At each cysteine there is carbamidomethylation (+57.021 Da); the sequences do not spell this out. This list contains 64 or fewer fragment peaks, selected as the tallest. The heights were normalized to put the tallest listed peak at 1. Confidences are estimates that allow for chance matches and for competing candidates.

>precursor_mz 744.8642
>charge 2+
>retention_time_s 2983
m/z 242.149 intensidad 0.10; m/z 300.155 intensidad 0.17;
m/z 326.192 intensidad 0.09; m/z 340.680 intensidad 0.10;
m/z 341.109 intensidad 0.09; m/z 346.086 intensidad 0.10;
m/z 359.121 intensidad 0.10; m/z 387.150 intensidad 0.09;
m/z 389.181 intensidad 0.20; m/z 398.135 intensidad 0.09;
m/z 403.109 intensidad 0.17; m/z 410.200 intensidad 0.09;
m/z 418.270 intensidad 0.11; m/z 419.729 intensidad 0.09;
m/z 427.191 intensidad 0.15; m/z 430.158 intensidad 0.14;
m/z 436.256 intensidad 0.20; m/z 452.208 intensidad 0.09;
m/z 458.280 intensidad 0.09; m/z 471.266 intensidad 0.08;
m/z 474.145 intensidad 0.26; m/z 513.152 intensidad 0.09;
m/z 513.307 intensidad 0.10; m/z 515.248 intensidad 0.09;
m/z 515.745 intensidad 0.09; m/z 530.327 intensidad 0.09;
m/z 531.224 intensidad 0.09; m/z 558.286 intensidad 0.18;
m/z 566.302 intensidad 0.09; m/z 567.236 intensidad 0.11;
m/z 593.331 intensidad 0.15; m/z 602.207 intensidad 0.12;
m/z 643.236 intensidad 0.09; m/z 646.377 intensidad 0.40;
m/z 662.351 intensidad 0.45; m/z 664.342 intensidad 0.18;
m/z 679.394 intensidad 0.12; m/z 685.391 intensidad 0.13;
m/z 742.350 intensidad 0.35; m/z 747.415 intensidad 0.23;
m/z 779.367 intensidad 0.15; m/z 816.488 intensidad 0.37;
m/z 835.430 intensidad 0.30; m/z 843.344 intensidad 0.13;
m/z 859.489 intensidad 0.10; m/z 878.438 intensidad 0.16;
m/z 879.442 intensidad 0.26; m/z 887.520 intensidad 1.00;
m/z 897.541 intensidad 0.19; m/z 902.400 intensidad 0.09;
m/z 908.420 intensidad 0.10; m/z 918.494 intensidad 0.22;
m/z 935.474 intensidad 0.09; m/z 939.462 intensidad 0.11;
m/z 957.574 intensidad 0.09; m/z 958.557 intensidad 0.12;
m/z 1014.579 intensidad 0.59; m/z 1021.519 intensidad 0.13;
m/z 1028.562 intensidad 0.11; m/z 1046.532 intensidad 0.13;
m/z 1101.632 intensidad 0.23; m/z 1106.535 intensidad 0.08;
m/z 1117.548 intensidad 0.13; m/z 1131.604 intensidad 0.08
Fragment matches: y4 (418.270), y6 +LD (646.377), y8 +AV (816.488), y9 +A (887.520), y10 +A (958.557), b4 (359.121), b5 +D (474.145), b7 +GA (602.207), b10 +AAV (843.344), y10-NH3^2+ (471.266), b4-H2O (341.109), b6-H2O (513.152), internal AAV (242.149), internal DN[Deamidated]D (346.086), internal GDN[Deamidated]D (403.109)
First choice: AGDN[Deamidated]DGAAAVLDSAIK
Confidence: 85%
Modifications: deamidation on N4
Precursor error: +2.3 ppm
Share of listed intensity explained: 30%
Cleavages seen: 7 of 15
Neutral mass: 1487.714 Da
Residues the ladder does not order: A1-N4, A9-V10, L11-D12, S13-K16

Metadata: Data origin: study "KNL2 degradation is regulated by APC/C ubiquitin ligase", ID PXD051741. Sample from Arabidopsis thaliana. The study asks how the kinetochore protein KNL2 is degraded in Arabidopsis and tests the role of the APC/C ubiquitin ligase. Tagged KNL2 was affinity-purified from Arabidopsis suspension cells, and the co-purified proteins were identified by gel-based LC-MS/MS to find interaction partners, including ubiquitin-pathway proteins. The digest was prepared with trypsin. Run on maXis.